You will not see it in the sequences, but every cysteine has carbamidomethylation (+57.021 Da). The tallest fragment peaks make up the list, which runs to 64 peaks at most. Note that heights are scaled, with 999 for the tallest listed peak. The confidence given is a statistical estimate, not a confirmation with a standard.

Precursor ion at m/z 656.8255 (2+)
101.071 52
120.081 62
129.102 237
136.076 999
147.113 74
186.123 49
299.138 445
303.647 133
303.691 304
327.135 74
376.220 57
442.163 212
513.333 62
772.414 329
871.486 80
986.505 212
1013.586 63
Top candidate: YYDVDGSPVAVK
Probability: 0.90
Next best: none in contention
Modifications: none | Formula: C60H89N13O20 | Backbone bonds with an ion: 5 of 11 | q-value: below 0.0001 | Protein's organism: Streptococcus mutans | Neutral mass: 1311.636 Da
Identified fragments: 129.102 y1-H2O, 136.076 imm Y, 147.113 y1, 299.138 a2, 327.135 b2, 442.163 b3, 513.333 y5, 772.414 y8, 871.486 y9, 986.505 y10

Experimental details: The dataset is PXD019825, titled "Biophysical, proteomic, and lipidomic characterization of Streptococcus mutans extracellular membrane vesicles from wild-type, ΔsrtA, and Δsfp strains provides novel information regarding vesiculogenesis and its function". The sample analysed here came from Streptococcus mutans serotype C. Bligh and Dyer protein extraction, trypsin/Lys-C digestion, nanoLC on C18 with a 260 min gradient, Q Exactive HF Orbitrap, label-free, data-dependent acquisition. Digestion protease: trypsin. Mass spectrometer used: Q Exactive HF.